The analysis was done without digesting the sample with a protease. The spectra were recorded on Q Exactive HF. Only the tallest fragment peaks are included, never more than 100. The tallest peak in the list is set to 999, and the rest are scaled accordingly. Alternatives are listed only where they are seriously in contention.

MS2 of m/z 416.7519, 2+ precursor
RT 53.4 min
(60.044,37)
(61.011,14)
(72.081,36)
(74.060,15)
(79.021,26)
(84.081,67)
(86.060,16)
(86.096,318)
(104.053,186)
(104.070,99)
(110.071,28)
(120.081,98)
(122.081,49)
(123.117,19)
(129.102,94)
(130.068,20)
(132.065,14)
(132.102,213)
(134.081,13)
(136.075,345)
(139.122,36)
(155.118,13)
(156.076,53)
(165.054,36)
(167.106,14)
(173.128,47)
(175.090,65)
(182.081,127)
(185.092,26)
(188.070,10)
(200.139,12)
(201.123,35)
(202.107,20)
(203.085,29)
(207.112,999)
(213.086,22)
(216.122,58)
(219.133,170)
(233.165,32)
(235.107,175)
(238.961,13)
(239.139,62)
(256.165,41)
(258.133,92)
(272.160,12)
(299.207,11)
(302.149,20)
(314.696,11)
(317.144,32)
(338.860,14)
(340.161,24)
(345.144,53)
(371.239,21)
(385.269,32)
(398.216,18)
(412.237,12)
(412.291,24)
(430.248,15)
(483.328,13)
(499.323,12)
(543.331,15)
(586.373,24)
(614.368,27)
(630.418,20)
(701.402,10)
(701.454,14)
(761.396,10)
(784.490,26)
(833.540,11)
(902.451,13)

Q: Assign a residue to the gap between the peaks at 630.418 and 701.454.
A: Between the peaks lies a gap of 71.036, matching alanine (A), for which the residue mass is 71.037.

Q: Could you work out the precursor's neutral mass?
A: Applying (m/z − 1.00728) × 2 yields 831.489 Da.

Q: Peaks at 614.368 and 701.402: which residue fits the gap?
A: The separation is 87.034, consistent with serine (S) at residue mass 87.032.

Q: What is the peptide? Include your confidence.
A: MAKVLASL 0.99

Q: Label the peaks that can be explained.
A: 207.11 [b4-NH3(2+)], 86.10 [imm(L/I)], 132.10 [y1], 104.05 [imm(M)], 219.13 [y2], 84.08 [imm(K-NH3)], 175.09 [a2], 60.04 [imm(S)], 72.08 [imm(V)], 201.12 [y2-H2O], 203.09 [b2], 614.37 [b6], 586.37 [a6], 412.29 [AKVL internal], 630.42 [y6], 430.25 [b4], 543.33 [b5], 701.45 [y7], 272.16 [y3-H2O], 412.24 [b4-H2O], 200.14 [AK internal], 299.21 [AKV internal], 701.40 [b7]

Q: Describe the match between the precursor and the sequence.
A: Taking 416.7517 as the calculated m/z, the error equals +0.5 ppm.

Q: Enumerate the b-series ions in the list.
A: b2, b4, b5, b6 and b7.

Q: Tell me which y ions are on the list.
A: y1, y2, y6 and y7.

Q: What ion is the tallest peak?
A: The peak at m/z 207.112 comes from b4-NH3(2+), that is, the first 4 residues (MAKV), charge 2+ after loss of ammonia.